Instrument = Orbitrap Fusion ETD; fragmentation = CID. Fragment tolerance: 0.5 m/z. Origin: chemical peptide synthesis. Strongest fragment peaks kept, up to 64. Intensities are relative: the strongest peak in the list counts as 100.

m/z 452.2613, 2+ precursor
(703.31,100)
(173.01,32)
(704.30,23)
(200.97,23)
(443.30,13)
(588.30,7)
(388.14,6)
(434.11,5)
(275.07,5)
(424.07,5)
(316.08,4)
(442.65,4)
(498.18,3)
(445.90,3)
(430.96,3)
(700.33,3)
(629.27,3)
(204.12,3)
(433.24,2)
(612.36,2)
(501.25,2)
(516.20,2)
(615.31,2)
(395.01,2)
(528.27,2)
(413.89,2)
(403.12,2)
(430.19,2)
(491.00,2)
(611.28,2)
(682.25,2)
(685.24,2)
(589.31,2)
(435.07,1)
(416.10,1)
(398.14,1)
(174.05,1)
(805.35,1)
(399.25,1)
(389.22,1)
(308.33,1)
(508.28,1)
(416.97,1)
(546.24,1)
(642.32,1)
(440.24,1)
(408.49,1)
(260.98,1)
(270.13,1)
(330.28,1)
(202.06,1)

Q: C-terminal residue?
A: Lysine [K].

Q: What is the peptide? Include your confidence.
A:
* SIDSILAGK: 0.99

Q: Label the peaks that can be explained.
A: 173.01 = a2, 200.97 = b2, 204.12 = y2, 275.07 = y3, 316.08 = b3, 388.14 = y4, 389.22 = y4 13C, 443.30 = precursor-H2O++, 498.18 = b5-H2O, 501.25 = y5, 516.20 = b5, 588.30 = y6, 589.31 = y6 13C, 629.27 = b6, 700.33 = b7, 703.31 = y7, 704.30 = y7 13C

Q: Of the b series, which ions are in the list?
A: b2, b3, b5, b6 and b7.

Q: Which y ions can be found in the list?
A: y2, y3, y4, y5, y6 and y7.

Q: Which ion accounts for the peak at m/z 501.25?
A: The signal at m/z 501.25 is annotated y5: the last 5 residues (ILAGK), charge 1+.